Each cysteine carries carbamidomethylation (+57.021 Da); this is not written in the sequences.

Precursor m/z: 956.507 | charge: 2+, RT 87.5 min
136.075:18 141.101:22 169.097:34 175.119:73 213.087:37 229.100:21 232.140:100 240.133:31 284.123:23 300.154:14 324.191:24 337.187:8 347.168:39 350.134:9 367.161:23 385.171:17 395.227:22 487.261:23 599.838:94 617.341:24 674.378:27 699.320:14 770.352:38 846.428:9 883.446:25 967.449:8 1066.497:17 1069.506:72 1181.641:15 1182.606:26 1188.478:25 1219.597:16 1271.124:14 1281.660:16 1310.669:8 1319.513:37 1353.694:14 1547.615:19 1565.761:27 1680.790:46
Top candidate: [-17.0265]-QIVAFGDPVTQRPTPFR 90%
PTMs: cyclisation to pyroglutamate on the N-terminus | Chemical formula: C88H134N24O24 | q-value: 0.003 | Neutral mass: 1910.999 Da | Order not shown by the fragments: Q1-V3, F5-D7, P8-R12, P13-F16
Peak labels:
175.119,y1
324.191,b3
395.227,b4
599.838,y10++
617.341,y5
1181.641,y10-NH3
1353.694,y12-NH3

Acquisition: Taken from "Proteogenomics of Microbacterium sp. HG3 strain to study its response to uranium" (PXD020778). The sample under study is from Microbacterium sp. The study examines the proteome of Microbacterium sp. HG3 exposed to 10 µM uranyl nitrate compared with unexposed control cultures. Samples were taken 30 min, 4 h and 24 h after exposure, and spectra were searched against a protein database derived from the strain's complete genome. Sample details: strain: HG3. Enzymatic digestion was performed using trypsin. Measurements were performed with Q Exactive HF as the instrument.